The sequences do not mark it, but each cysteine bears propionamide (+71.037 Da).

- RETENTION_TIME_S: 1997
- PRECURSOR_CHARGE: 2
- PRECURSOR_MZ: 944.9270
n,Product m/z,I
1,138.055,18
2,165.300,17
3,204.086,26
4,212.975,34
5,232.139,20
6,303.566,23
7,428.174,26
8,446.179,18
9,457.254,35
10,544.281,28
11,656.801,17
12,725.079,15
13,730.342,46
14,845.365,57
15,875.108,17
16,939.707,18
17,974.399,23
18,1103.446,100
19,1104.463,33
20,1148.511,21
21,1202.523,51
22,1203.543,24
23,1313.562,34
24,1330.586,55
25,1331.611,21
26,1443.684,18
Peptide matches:
* AADSTIQVEEN[+0.9840]GESPQGR [almost certain, 99%]
Modifications: deamidation on N11
Calculated mass: 1887.8446 Da
Mass error: -2.7 ppm
Source protein: Uromodulin (UMOD, P48733)
Observed mass: 1887.839 Da
Residues the ladder does not order: A1-T5, G12-E13, P15-Q16, G17-R18
Annotation: 1103.446 = y10+ | 845.365 = y8+ | 1330.586 = y12+ | 1202.523 = y11+ | 730.342 = y7+ | 457.254 = y4+ | 1313.562 = y12-NH3+ | 544.281 = y5+ | 428.174 = b5-H2O+ | 974.399 = y9+ | 232.139 = y2+ | 446.179 = b5+ | 1443.684 = y13+ | 656.801 = y12-H2O++

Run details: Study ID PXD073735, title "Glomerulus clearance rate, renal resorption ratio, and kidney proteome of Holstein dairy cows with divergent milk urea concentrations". Sample species: Bos taurus. The sample: strain: German Holstein; material: kidney cortex and medulla; medium: total mixed ration, 15% crude protein. Cleavage enzyme: trypsin. Instrument = Q Exactive HF.